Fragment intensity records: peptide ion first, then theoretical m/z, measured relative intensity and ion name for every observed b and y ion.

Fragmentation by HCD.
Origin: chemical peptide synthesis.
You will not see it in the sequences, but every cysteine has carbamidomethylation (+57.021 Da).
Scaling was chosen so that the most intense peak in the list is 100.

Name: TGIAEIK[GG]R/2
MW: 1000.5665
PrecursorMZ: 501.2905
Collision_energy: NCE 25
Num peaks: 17
159.08 8 b2
175.12 7 y1
272.16 28 b3
330.20 2 y4++
343.20 10 b4
365.71 5 y5++
417.26 12 y2
422.26 18 y6++
450.77 7 y7++
472.24 8 b5
530.34 21 y3
585.32 2 b6
659.38 41 y4
730.42 100 y5
827.46 4 b7
843.50 9 y6
900.53 4 y7

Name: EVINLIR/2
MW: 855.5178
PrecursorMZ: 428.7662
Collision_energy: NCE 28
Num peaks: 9
175.12 16 y1
229.12 17 b2
288.20 22 y2
314.71 8 y5++
364.24 1 y6++
401.29 36 y3
515.33 100 y4
628.41 91 y5
727.48 2 y6

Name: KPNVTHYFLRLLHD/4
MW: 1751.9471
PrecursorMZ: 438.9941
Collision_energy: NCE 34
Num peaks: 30
134.04 29 y1
226.15 6 b2
271.10 100 y2
339.19 7 b6++
340.20 9 b3
383.73 6 y6++
384.19 12 y3
405.22 19 y9+++
438.90 6 y10+++
439.27 18 b4
457.27 27 y7++
471.93 6 y11+++
497.27 9 y4
509.94 9 y12+++
538.80 60 y8++
540.31 21 b5
542.29 84 y13+++
607.33 79 y9++
628.85 7 b10++
653.37 15 y5
657.85 61 y10++
677.37 9 b6
685.39 4 b11++
707.39 38 y11++
764.41 64 y12++
766.46 32 y6
913.53 56 y7
1076.59 78 y8
1213.65 9 y9
1314.70 5 y10

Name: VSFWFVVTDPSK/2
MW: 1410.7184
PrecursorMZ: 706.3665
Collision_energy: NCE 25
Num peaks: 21
147.11 3 y1
187.11 17 b2
234.14 3 y2
331.20 44 y3
334.18 17 b3
446.22 22 y4
520.26 20 b4
539.78 6 y9++
547.27 35 y5
613.32 15 y10++
646.34 60 y6
667.32 17 b5
745.41 70 y7
766.39 11 b6
865.46 3 b7
892.48 100 y8
966.51 1 b8
1078.56 42 y9
1081.54 1 b9
1225.63 15 y10
1312.66 11 y11

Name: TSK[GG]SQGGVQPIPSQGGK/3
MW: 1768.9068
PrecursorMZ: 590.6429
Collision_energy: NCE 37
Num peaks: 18
147.11 1 y1
189.09 3 b2
204.13 1 y2
261.16 6 y3
287.15 5 y6++
389.21 6 y4
430.22 1 b8++
431.22 4 b3
476.25 10 y5
518.26 2 b4
573.30 100 y6
646.32 3 b5
686.38 5 y7
703.34 2 b6
760.36 9 b7
783.44 30 y8
859.43 5 b8
987.49 3 b9

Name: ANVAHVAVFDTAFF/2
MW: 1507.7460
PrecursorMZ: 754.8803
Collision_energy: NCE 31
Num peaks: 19
166.09 21 y1
186.09 11 b2
285.16 7 b3
313.15 100 y2
381.72 2 b8++
384.19 1 y3
493.25 18 b5
512.76 12 b10++
563.29 46 b11++
592.32 37 b6
598.81 5 b12++
663.36 45 b7
762.43 86 b8
909.49 24 b9
1024.52 27 b10
1125.57 16 b11
1153.57 2 y10
1196.61 41 b12
1343.67 3 b13

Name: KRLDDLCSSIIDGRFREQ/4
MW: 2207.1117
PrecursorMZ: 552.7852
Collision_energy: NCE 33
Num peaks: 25
147.08 8 y1
257.16 2 b4++
285.20 1 b2
314.67 19 b5++
371.22 11 b6++
396.71 71 y6++
451.23 6 b7++
454.22 6 y7++
489.91 4 y12+++
494.75 2 b8++
510.76 22 y8++
513.31 6 b4
538.26 2 b9++
567.31 21 y9++
579.29 2 y4
594.81 1 b10++
610.82 43 y10++
628.34 24 b5
654.34 100 y11++
694.01 2 y17+++
708.86 3 b12++
734.35 42 y12++
741.43 11 b6
790.90 4 y13++
792.41 1 y6

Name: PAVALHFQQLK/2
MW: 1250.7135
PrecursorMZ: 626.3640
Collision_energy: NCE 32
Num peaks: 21
147.11 100 y1
169.10 65 b2
260.20 12 y2
268.17 41 b3
339.20 36 b4
400.72 5 y6++
452.29 6 b5
457.27 4 y7++
496.77 18 b9++
516.31 5 y4
542.32 16 y9++
577.84 18 y10++
589.35 9 b6
663.38 24 y5
800.44 47 y6
864.47 7 b8
913.53 29 y7
984.56 33 y8
992.53 16 b9
1083.63 14 y9
1154.67 9 y10

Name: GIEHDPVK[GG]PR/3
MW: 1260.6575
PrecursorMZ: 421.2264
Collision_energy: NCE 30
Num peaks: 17
136.59 6 y2++
171.11 10 b2
175.12 36 y1
272.17 100 y2
325.15 4 b6++
355.72 28 y5++
437.21 7 b4
481.76 8 y7++
514.31 88 y3
546.28 9 y8++
552.24 63 b5
602.83 5 y9++
613.38 19 y4
649.29 14 b6
710.43 59 y5
748.36 15 b7
825.46 21 y6

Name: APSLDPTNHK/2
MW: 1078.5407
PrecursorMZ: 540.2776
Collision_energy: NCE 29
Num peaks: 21
147.11 14 y1
169.10 29 b2
256.13 20 b3
284.17 8 y2
298.66 2 y5++
356.17 1 y6++
369.21 6 b4
398.21 5 y3
412.72 2 y7++
456.23 13 y8++
467.22 2 b9++
484.24 27 b5
499.26 2 y4
504.76 99 y9++
596.32 100 y5
711.34 33 y6
796.38 1 b8
824.43 19 y7
911.46 66 y8
933.44 4 b9
1008.51 4 y9

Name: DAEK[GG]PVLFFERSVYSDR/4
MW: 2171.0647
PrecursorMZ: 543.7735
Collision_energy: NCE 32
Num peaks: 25
175.12 14 y1
187.07 10 b2
279.63 1 b4++
316.11 4 b3
328.16 1 b5++
377.18 4 y3
377.69 1 b6++
435.88 1 y10+++
441.73 4 y7++
506.25 11 y8++
538.95 2 y13+++
540.24 8 y4
558.25 7 b4
579.78 63 y9++
619.66 2 y14+++
639.31 3 y5
653.31 100 y10++
655.30 3 b5
709.86 53 y11++
726.34 3 y6
754.37 11 b6
759.39 11 y12++
807.92 27 y13++
867.46 5 b7
1014.53 1 b8